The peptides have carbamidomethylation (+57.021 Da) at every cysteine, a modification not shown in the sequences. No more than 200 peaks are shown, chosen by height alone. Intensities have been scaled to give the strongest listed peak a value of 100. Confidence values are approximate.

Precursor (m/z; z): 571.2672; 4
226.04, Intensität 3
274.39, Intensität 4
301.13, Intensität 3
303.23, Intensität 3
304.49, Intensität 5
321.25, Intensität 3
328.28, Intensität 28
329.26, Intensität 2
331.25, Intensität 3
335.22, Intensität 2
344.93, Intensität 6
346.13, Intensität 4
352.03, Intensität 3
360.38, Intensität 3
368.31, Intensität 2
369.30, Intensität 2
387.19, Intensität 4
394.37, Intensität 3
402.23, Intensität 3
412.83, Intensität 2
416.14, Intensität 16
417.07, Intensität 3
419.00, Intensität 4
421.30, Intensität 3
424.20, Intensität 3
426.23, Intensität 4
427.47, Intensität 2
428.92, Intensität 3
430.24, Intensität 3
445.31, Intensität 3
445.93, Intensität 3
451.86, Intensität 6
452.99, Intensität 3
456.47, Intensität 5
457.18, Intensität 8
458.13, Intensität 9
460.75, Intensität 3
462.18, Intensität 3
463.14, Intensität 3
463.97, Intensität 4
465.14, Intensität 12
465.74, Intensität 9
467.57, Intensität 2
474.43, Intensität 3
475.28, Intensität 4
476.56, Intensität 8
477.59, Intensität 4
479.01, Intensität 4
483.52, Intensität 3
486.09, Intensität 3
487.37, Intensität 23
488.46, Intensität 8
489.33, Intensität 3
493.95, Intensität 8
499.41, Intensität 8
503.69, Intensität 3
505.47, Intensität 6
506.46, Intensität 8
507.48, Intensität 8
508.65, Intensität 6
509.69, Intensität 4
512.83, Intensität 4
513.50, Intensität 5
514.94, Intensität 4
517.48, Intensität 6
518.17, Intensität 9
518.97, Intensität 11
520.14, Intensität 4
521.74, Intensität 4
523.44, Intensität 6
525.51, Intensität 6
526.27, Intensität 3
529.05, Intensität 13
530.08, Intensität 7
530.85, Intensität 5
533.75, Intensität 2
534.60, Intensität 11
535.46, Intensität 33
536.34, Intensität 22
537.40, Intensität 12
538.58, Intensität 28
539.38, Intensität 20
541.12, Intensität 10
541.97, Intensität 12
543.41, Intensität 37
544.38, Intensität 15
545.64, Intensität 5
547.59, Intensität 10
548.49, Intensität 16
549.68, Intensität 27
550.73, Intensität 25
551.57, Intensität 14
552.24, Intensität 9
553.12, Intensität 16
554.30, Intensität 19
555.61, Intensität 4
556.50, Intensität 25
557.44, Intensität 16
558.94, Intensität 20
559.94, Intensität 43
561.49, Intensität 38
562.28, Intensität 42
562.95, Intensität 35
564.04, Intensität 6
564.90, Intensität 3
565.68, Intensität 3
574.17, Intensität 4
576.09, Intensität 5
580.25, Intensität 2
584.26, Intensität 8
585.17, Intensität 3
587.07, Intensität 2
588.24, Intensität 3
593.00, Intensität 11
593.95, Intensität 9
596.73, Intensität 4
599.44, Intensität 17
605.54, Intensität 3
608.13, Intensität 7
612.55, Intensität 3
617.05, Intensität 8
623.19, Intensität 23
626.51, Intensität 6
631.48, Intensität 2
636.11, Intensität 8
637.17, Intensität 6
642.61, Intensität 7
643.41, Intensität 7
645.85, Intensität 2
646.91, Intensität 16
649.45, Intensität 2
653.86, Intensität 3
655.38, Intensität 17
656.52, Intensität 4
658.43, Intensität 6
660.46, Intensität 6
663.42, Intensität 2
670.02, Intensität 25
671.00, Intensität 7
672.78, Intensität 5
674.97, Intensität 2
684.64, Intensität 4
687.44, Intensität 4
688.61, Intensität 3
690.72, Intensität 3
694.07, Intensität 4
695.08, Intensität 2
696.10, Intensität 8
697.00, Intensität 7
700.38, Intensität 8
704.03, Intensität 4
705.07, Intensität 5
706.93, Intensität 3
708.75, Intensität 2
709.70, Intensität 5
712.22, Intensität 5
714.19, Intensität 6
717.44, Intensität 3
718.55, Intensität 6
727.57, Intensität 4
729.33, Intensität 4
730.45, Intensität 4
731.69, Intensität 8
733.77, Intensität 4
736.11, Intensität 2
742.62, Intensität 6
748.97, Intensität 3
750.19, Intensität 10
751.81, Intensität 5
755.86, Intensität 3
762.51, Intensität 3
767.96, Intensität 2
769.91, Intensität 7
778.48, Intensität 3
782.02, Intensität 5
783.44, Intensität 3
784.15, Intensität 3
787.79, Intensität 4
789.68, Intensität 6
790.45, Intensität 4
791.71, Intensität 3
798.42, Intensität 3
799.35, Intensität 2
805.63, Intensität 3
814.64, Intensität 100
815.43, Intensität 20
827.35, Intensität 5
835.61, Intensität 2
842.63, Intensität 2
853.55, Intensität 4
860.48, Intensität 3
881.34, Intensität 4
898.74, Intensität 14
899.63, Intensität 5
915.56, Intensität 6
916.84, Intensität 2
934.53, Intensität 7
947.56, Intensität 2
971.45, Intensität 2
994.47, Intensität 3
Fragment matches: 416.14 = y4, 487.37 = y5 +A, 655.38 = y7 +PA, 387.19 = b3 +KEE, 548.49 = b10 2+, 670.02 = b12 2+ +QD, 750.19 = b13 2+ +C, 814.64 = b14 2+ +E, 623.19 = b17 3+ +PAA, 646.91 = b18 3+ +A, 328.28 = y7 2+ or y3-NH3, 543.41 = b5 or b14 3+, 898.74 = b16 2+ or y17 2+, 417.07 = y4 13C, 488.46 = y5 13C, 656.52 = y7 13C
Call: KEEVGGTEQHQDCEPAAAAVR
Probability: 98%
Modifications: only the fixed ones | Elemental formula: C92H148N30O36S | Theoretical neutral mass: 2281.0393 Da | Precursor error: +0.2 ppm | Explained intensity: 22% | Cleavages seen: 8 of 20 | Precursor neutral mass: 2281.040 Da | Order not fixed by the main ion series: K1-E3, V4-H10, Q11-D12, P15-A16, A19-R21

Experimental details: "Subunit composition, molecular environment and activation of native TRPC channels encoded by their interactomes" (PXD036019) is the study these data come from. The study covers Mus musculus and Rattus norvegicus. Sample details: material: brain plasma membrane-enriched fraction; extract: solubilised in ComplexioLyte CL-91. Digestion of the proteins employed trypsin. Fragment tolerance: 0.5 m/z.